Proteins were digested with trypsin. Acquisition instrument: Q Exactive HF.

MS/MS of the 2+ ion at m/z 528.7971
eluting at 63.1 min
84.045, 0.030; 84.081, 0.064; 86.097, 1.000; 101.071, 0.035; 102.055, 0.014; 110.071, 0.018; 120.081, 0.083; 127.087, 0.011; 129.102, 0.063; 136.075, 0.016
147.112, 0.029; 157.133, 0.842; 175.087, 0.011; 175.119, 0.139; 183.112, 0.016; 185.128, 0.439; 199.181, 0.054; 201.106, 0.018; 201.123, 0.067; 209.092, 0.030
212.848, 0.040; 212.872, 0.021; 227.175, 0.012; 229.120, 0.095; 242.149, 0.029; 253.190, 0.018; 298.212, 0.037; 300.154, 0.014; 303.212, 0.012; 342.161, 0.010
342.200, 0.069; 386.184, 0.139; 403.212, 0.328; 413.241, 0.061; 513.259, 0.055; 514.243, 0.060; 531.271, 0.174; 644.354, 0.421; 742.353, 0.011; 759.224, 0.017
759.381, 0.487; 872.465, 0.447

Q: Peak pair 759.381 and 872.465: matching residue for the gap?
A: With a residue mass of 113.084, leucine or isoleucine (L/I) matches the gap of 113.084.

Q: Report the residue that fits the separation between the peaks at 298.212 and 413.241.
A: The two peaks differ by 115.029; this matches aspartate (D), residue mass 115.027.

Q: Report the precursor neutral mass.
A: Evaluating 2 × (m/z − 1.00728) gives 1055.580 Da.

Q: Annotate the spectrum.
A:
mz,ion
175.12,y1 +R
403.21,y3 +PM
531.27,y4 +Q
644.35,y5 +I
759.38,y6 +D
872.47,y7 +L
185.13,b2 +AL
298.21,b3 +L
413.24,b4 +D
386.18,y3-NH3
513.26,y4-H2O
514.24,y4-NH3
742.35,y6-NH3
157.13,a2
199.18,internal LL-CO
201.12,internal LD-CO
227.18,internal LL
229.12,internal LD
242.15,internal IQ
342.20,internal LLD
84.05,Imm-Q-NH3
86.10,Imm-L/I
101.07,Imm-Q

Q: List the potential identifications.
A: ALLDIQPMR
Match probability: 99%